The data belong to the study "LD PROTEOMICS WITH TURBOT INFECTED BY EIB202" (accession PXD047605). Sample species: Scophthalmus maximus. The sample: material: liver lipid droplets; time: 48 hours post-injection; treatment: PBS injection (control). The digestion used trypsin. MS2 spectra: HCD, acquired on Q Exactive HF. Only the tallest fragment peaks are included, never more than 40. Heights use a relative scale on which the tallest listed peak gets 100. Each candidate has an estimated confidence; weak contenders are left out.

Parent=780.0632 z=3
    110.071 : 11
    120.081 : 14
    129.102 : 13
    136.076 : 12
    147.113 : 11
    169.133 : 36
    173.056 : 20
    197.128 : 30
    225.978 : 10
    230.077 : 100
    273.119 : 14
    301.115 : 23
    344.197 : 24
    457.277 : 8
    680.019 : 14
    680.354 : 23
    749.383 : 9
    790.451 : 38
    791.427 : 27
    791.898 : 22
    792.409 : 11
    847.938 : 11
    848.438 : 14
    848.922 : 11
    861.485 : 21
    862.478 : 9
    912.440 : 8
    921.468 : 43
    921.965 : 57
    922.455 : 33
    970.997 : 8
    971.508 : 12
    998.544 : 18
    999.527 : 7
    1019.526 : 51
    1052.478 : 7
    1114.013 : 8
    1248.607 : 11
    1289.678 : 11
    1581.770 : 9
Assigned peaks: 110.071 immonium H; 120.081 immonium F; 129.102 y1-18; 136.076 immonium Y; 147.113 y1; 169.133 int(PV-28); 173.056 b2; 197.128 int(PV); 230.077 b3; 273.119 a4; 301.115 b4; 344.197 int(PVF); 749.383 int(PVFLYE); 790.451 y7; 847.938 y14(2+); 848.438 y14(2+) isotope; 861.485 y8; 921.468 y15(2+); 921.965 y15(2+) isotope; 970.997 y16(2+); 998.544 y9; 1019.526 y17(2+); 1289.678 y11; 1581.770 y13
Putative IDs:
  DGGAPVFLYEYQHAPSFLQAK - good, 90%
Modified residues: none; Calculated monoisotopic mass: 2337.1430 Da; Precursor mass error: +10.6 ppm; Bond coverage: 12 of 20; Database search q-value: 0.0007; Neutral mass: 2337.168 Da; Residues the ladder does not order: D1-G2, Y9-E10, Y11-Q12, P15-A20